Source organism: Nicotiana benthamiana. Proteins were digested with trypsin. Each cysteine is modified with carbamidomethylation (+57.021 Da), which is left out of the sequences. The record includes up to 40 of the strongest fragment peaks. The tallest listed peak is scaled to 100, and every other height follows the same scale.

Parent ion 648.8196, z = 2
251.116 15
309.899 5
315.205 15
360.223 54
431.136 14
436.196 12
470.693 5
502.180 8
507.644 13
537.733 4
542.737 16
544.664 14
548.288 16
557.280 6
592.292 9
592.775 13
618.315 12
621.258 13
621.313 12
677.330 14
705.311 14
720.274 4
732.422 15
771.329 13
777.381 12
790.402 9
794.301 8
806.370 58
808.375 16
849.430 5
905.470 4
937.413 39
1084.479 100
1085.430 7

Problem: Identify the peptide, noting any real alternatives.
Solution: LVFMEELMER (confident)

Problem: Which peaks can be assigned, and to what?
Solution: y4 548.288, y5 677.330, y6 806.370, y7 937.413, y8 1084.479, y8^2 542.737, b3 360.223

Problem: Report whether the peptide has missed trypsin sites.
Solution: Count: 0.